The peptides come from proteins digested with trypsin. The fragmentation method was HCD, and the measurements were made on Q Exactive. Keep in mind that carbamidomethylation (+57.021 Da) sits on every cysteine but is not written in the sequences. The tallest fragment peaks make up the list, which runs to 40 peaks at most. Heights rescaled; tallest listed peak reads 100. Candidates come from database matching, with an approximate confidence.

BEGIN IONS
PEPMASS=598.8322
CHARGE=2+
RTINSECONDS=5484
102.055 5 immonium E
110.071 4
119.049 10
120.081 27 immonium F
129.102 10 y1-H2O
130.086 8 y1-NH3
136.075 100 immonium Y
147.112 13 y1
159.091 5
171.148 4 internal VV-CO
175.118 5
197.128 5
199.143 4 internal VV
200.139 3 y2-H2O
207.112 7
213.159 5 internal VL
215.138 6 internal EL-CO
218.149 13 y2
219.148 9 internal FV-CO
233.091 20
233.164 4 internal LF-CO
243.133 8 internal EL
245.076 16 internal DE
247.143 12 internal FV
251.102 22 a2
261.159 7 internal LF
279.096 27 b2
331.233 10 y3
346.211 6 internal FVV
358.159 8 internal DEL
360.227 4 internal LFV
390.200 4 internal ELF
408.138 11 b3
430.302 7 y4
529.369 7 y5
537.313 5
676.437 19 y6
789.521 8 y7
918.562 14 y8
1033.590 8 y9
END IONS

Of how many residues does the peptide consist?
Number of residues: 10.

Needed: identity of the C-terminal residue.
Lysine [K].

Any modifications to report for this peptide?
No reportable modification.

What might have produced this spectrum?
YDELFVVLAK (confidence 0.99)

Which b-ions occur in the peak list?
b2 and b3.

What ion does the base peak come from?
m/z 136.075 = immonium Y; the immonium ion of tyrosine.

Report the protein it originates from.
26S proteasome non-ATPase regulatory subunit 6 (bma-rpn-7, A0A0J9Y1C6), residues 286 to 295.